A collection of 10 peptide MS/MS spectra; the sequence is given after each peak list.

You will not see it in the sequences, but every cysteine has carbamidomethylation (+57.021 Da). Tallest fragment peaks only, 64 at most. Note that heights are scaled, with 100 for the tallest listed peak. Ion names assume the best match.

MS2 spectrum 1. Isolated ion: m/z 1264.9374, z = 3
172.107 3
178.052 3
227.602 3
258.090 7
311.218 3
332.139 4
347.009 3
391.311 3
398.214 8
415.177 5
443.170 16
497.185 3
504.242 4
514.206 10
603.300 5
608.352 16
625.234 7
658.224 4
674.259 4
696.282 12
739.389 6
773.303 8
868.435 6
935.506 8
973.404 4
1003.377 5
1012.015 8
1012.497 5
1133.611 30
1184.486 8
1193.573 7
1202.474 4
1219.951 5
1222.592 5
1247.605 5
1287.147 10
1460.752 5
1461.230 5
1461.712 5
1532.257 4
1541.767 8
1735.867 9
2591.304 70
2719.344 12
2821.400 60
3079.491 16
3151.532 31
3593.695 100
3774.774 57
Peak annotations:
398.214	y3 +HNK
608.352	y5 +PI
739.389	y6 +M
935.506	y8 +PV
1133.611	y10 +PT
1735.867	y16
868.435	y16^2+
1012.015	y19^2+ +SSI
2591.304	y25
2821.400	y27 +TE
3151.532	y30 +ACV
3593.695	y34
514.206	b5
1287.147	y25-18^2+
497.185	b5-17
625.234	b6-17
696.282	b7-17
1184.486	b11-18
172.107	a2
258.090	int PC
443.170	int PCGQ
Putative peptide: QAPCGQACVTEPTAEAVSSIGENSSKPTPVMPIHNK [90%]
Elemental formula: C158H258N46O56S3 | Precursor error: -0.3 ppm | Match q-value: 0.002

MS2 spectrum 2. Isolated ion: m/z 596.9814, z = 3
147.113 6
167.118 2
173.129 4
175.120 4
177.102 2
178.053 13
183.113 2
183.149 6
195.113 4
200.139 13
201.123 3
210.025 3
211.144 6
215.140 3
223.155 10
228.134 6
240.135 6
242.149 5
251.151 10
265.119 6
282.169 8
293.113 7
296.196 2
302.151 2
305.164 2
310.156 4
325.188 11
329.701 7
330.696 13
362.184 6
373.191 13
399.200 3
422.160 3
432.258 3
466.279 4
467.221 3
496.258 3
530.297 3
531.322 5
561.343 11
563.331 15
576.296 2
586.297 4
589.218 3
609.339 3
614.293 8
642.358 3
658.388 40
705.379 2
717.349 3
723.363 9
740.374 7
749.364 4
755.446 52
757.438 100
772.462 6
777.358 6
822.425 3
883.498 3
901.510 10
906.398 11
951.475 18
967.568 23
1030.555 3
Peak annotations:
147.113	y1 +K
561.343	y5
658.388	y6 +P
329.701	y6^2+
755.446	y7 +P
705.379	y12^2+
251.151	b2 +HL
467.221	b4 +ES
614.293	b5 +F
777.358	b6 +Y
906.398	b7 +E
362.184	b3-18
223.155	a2
586.297	a5
749.364	a6
302.151	int PGF
399.200	int PPGF
496.258	int PPPGF
609.339	int PPPGFI
Putative peptide: HLESFYEKPPPGFIK [99%]
Elemental formula: C87H125N19O22 | Precursor error: -1.3 ppm | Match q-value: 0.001

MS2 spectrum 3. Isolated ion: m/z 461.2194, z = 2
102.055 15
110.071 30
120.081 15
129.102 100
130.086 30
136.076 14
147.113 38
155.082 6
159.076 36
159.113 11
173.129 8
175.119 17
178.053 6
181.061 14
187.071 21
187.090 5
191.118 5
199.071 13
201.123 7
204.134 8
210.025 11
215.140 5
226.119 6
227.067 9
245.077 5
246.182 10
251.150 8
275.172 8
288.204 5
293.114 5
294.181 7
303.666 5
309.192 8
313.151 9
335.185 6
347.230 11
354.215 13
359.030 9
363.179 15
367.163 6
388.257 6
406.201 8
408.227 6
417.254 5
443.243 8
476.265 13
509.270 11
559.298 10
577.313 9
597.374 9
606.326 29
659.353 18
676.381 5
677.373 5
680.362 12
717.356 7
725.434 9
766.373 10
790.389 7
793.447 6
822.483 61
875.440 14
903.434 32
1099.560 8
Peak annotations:
147.113	y1 +K
294.181	y2 +F
408.227	y3 +N
509.270	y4 +T
606.326	y5 +P
303.666	y5^2+
187.071	b2 +DA
129.102	y1-18
130.086	y1-17
717.356	y6-18
159.076	a2
313.151	int PTN
102.055	imm. E
120.081	imm. F
Putative peptide: DAEPTNFK [99%]
Elemental formula: C40H60N10O15 | Precursor error: +0.3 ppm | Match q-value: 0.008

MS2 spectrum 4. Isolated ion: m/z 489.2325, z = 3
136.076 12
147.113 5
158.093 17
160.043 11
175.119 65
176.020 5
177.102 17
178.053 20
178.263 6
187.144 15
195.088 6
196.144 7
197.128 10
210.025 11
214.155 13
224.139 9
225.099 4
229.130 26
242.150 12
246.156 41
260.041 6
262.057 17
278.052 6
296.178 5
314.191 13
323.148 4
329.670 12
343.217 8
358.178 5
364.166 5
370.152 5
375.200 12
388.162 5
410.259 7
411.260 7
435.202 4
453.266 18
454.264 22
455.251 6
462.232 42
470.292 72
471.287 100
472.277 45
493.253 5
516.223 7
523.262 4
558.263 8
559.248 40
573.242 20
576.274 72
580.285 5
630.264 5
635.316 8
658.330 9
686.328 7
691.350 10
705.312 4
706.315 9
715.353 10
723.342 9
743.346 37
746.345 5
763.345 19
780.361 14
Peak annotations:
175.119	y1 +R
246.156	y2 +A
375.200	y3 +E
462.232	y4 +S
576.274	y5 +N
723.342	y6 +F
780.361	y7 +G
388.162	b3 +YSH
516.223	b5 +GA
573.242	b6 +G
686.328	b7 +L
743.346	b8 +G
158.093	y1-17
229.130	y2-17
558.263	y5-18
559.248	y5-17
706.315	y6-17
763.345	y7-17
370.152	b3-18
658.330	a7
715.353	a8
195.088	int HG
225.099	int SH
242.150	int AGL
323.148	int HGAG
136.076	imm. Y
Putative peptide: YSHGAGLGFNSEAR [99%]
Elemental formula: C63H92N20O21 | Precursor error: +0.7 ppm | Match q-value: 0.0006

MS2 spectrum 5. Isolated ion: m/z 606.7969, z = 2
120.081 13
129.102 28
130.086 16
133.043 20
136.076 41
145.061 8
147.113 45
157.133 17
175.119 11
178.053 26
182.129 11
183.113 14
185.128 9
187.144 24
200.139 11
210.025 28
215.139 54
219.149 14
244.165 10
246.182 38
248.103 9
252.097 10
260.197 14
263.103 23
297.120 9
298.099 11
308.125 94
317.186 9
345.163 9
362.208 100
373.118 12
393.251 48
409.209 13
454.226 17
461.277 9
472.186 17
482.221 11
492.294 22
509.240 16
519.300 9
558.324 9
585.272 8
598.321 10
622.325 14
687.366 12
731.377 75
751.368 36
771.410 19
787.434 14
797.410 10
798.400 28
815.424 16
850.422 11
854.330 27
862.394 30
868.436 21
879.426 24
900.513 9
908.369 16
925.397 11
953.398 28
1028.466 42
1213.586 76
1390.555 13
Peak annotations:
147.113	y1 +K
260.197	y2 +L
519.300	y4 +CV
731.377	y6 +PD
868.436	y7 +H
1028.466	y8 +C
185.128	b2 +AL
345.163	b3 +C
482.221	b4 +H
854.330	b7 +PDC
953.398	b8 +V
129.102	y1-18
130.086	y1-17
850.422	y7-18
157.133	a2
454.226	a4
925.397	a8
373.118	int PDC
472.186	int PDCV
585.272	int PDCVL
133.043	imm. C(cam)
Putative peptide: ALCHPDCVLK [99%]
Elemental formula: C51H85N15O15S2 | Precursor error: +0.1 ppm | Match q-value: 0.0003

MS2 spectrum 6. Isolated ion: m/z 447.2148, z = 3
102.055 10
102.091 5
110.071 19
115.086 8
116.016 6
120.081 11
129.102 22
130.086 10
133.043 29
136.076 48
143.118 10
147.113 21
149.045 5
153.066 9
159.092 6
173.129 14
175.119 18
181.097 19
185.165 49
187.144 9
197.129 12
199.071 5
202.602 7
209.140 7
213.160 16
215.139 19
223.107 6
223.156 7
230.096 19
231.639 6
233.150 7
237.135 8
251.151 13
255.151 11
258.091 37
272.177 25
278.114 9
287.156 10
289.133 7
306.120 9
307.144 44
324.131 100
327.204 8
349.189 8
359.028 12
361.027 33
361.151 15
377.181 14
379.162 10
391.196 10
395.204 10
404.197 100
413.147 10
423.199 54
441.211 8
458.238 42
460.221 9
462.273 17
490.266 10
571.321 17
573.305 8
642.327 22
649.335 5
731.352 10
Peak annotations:
147.113	y1 +K
307.144	y2 +C
404.197	y3 +P
202.602	y3^2+
324.131	b3 +DAH
423.199	b4 +V
129.102	y1-18
130.086	y1-17
289.133	y2-18
306.120	b3-18
395.204	a4
441.211	p-18^3+
102.055	imm. E
110.071	imm. H
133.043	imm. C(cam)
Putative peptide: DAHVPSESIPCK [90%]
Elemental formula: C56H90N16O20S | Precursor error: -0.9 ppm | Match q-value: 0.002

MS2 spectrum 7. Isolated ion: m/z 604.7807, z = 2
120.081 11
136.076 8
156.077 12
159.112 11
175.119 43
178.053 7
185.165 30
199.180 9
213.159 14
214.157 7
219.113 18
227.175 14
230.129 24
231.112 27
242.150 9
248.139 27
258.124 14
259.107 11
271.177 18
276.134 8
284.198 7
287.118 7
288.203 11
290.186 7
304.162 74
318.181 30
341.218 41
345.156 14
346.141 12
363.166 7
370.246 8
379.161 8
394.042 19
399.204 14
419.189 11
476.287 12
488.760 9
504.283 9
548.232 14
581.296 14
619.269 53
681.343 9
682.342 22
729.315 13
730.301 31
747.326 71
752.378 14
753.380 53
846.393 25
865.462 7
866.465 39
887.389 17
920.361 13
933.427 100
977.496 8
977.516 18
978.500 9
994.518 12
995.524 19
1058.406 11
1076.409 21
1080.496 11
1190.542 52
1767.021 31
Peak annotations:
175.119	y1 +R
304.162	y2 +E
419.189	y3 +D
548.232	y4 +E
619.269	y5 +A
747.326	y6 +Q
846.393	y7 +V
933.427	y8 +S
1080.496	y9 +F
276.134	b2 +QF
363.166	b3 +S
729.315	y6-18
730.301	y6-17
258.124	b2-18
259.107	b2-17
345.156	b3-18
346.141	b3-17
887.389	b8-18
248.139	a2
120.081	imm. F
Putative peptide: QFSVQAEDER [99%]
Elemental formula: C50H77N15O20 | Precursor error: -0.1 ppm | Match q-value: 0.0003

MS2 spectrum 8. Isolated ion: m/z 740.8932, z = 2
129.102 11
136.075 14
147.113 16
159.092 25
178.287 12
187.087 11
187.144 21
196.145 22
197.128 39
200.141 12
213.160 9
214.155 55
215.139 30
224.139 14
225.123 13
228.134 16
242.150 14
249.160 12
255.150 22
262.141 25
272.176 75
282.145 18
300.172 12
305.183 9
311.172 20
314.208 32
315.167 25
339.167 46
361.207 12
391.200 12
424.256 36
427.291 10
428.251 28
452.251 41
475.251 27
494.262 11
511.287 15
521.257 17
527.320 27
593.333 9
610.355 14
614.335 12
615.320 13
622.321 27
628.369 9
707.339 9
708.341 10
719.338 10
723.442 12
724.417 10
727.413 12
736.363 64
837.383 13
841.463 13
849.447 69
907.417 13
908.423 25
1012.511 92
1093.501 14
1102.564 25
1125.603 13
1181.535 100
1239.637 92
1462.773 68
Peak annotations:
147.113	y1 +K
262.141	y2 +D
361.207	y3 +V
475.251	y4 +N
622.321	y5 +F
736.363	y6 +N
849.447	y7 +I
1012.511	y8 +Y
1125.603	y9 +L
1239.637	y11 +GG
242.150	b2 +QL
129.102	y1-18
719.338	y6-17
224.139	b2-18
225.123	b2-17
282.145	b3-17
339.167	b4-17
452.251	b5-17
614.335	b6-18
615.320	b6-17
727.413	b7-18
841.463	b8-18
1102.564	b10-18
214.155	a2
200.141	int IN-28
228.134	int IN
391.200	int YIN
136.075	imm. Y
Putative peptide: QLGGLYINFNVDK [99%]
Elemental formula: C68H105N17O20 | Precursor error: -0.2 ppm | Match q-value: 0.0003

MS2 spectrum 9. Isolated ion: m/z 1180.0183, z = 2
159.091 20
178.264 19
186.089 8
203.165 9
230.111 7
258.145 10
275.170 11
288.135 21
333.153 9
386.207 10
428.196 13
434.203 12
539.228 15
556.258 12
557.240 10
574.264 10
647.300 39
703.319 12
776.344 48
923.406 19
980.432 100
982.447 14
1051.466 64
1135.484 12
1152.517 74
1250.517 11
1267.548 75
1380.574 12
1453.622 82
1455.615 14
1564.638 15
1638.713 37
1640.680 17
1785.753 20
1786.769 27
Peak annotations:
275.170	y2 +QK
647.300	y5 +NEE
776.344	y6 +E
923.406	y7 +F
980.432	y8 +G
1051.466	y9 +A
1152.517	y10 +T
1267.548	y11 +D
1453.622	y12 +W
1638.713	y14 +GQ
1785.753	y15 +F
288.135	b2 +WT
574.264	b5 +GTQ
258.145	y2-17
386.207	y3-18
1135.484	y10-17
1250.517	y11-17
1564.638	y13-17
428.196	b4-18
556.258	b5-18
557.240	b5-17
703.319	b6-18
186.089	int GQ
333.153	int QFG
434.203	int GTQF
159.091	imm. W
1786.769	y15 13C
Putative peptide: WTGTQFGQWDTAGFENEEQK [99%]
Elemental formula: C105H143N27O36 | Precursor error: +1.3 ppm | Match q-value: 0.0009

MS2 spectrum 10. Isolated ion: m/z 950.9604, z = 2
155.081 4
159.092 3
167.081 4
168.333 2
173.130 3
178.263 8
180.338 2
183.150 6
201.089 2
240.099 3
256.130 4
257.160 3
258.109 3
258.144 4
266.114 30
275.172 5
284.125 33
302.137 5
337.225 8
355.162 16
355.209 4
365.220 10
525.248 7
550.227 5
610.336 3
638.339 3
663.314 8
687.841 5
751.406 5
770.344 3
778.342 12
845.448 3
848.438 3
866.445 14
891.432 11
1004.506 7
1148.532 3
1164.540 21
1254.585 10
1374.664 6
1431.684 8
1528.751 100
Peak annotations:
275.172	y2 +QK
550.227	y4 +CD
663.314	y5 +L
778.342	y6 +D
891.432	y7 +L
1004.506	y8 +L
1164.540	y9 +C
1374.664	y11 +PI
687.841	y11^2+
1431.684	y12 +G
1528.751	y13 +P
201.089	b2 +(ac)-GT
302.137	b3 +T
257.160	y2-18
258.144	y2-17
284.125	b3-18
355.162	b4-18
155.081	int PG
365.220	int PGPI
525.248	int PGPIC
Putative peptide: (ac)-GTTAPGPICLLDLCDQK [99%]
Elemental formula: C80H133N21O28S2 | Precursor error: -0.4 ppm | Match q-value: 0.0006

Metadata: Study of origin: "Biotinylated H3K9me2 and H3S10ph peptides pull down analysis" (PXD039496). In terms of species, the sample is from Mus musculus. The digesting enzyme was trypsin. Which instrument? Orbitrap Fusion Lumos. The peak lists were processed by MaxQuant, which moves fragments of known charge to their 1+ m/z.